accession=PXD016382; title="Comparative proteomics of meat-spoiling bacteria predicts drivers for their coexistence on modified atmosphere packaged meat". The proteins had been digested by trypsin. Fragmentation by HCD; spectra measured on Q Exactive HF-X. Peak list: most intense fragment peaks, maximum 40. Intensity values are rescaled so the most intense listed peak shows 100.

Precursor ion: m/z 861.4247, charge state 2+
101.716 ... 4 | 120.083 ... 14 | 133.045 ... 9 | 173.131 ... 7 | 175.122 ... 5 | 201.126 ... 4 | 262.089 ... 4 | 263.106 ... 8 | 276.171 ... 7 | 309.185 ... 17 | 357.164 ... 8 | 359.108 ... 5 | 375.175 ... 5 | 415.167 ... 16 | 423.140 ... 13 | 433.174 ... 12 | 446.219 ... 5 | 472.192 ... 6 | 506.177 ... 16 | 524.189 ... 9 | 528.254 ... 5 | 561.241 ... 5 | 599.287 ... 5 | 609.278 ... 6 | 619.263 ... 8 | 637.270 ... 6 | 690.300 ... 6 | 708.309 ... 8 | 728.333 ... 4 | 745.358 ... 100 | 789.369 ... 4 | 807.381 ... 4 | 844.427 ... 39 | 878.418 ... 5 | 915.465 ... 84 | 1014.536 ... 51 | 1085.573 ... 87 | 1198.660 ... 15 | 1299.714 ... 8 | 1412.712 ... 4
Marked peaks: 175.122 [y1]; 276.171 [y2]; 745.358 [y6]; 844.427 [y7]; 915.465 [y8]; 1014.536 [y9]; 1085.573 [y10]; 1198.660 [y11]; 1299.714 [y12]; 263.106 [b2]; 423.140 [b3]; 524.189 [b4]; 637.270 [b5]; 708.309 [b6]; 807.381 [b7]; 878.418 [b8]; 728.333 [y6-NH3]; 506.177 [b4-H2O]; 619.263 [b5-H2O]; 690.300 [b6-H2O]; 789.369 [b7-H2O]; 609.278 [a5]; 262.089 [internal C(cam)T]; 357.164 [internal C(cam)TI-H2O]; 375.175 [internal C(cam)TI]; 120.083 [immonium F]; 133.045 [immonium C(cam)]
Match: FDC(cam)TIAVAVPNEETR
Certainty: near certain, 99%
Monoisotopic mass: 1720.8090 Da
Matched intensity: 85%
Bonds covered: 10 of 14
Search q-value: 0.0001
From protein: dITP/XTP pyrophosphatase (rdgB, A0A1D2L735)
Taxon: Brochothrix thermosphacta
Precursor neutral mass: 1720.835 Da
Residues whose order the peaks leave open: F1-D2, P10-E13